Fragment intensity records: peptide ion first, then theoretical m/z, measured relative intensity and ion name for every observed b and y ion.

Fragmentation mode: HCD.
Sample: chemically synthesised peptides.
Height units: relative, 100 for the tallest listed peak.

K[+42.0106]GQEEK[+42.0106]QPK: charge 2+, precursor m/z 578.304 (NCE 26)
228.134 (81) "b2"
244.166 (100) "y2"
356.193 (66) "b3"
372.224 (22) "y3"
464.740 (12) "y7(2+)"
485.235 (37) "b4"
542.330 (48) "y4"
614.278 (31) "b5"
671.372 (55) "y5"
784.384 (8) "b6"
800.415 (83) "y6"
912.442 (42) "b7"
928.473 (56) "y7"
985.495 (80) "y8"

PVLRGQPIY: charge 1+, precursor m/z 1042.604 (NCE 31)
197.128 (40) "b2"
310.213 (21) "b3"
392.218 (41) "y3"
466.314 (100) "b4"
523.335 (93) "b5"
651.394 (63) "b6"
733.399 (12) "y6"
748.446 (8) "b7"
846.483 (10) "y7"
861.531 (37) "b8"

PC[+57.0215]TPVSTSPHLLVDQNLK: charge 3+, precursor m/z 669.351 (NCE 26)
147.113 (4) "y1"
258.091 (46) "b2"
359.138 (38) "b3"
502.298 (8) "y4"
532.745 (21) "b10(2+)"
588.840 (12) "y10(2+)"
589.287 (8) "b11(2+)"
617.325 (8) "y5"
645.829 (8) "b12(2+)"
695.363 (4) "b13(2+)"
716.394 (12) "y6"
726.396 (12) "y13(2+)"
752.877 (8) "b14(2+)"
775.930 (4) "y14(2+)"
824.457 (100) "y15(2+)"
829.478 (21) "y7"
873.928 (4) "b16(2+)"
874.981 (71) "y16(2+)"
942.562 (12) "y8"
954.996 (21) "y17(2+)"
1176.674 (8) "y10"

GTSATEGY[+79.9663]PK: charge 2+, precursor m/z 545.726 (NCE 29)
147.113 (13) "y1"
159.076 (36) "b2"
244.166 (42) "y2"
387.657 (16) "y6(2+)"
544.217 (69) "y4"
673.259 (32) "y5"
774.307 (100) "y6"
845.344 (34) "y7"
932.376 (80) "y8"

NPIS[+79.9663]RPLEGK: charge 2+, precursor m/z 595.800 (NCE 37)
147.113 (41) "y1"
204.134 (100) "y2"
212.103 (16) "b2"
325.187 (12) "b3"
333.177 (15) "y3"
446.261 (9) "y4"
543.314 (29) "y5"
699.415 (17) "y6"
866.413 (15) "y7"

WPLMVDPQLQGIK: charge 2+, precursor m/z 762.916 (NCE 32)
147.113 (14) "y1"
260.197 (5) "y2"
284.139 (13) "b2"
317.218 (12) "y3"
392.240 (2) "y7(2+)"
397.223 (27) "b3"
445.277 (12) "y4"
528.264 (7) "b4"
558.361 (8) "y5"
627.332 (5) "b5"
669.876 (15) "y12(2+)"
686.420 (2) "y6"
742.359 (14) "b6"
783.472 (100) "y7"
898.499 (35) "y8"
967.471 (3) "b8"
997.568 (29) "y9"
1080.555 (3) "b9"
1128.608 (30) "y10"
1241.692 (18) "y11"
1338.745 (11) "y12"

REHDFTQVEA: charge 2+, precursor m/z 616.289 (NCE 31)
219.098 (6) "y2"
286.151 (3) "b2"
318.166 (4) "y3"
343.156 (14) "b5(2+)"
393.680 (17) "b6(2+)"
423.210 (9) "b3"
446.225 (2) "y4"
457.709 (100) "b7(2+)"
507.244 (21) "b8(2+)"
538.237 (28) "b4"
571.765 (6) "b9(2+)"
685.305 (17) "b5"
786.353 (34) "b6"
914.411 (69) "b7"
1013.480 (28) "b8"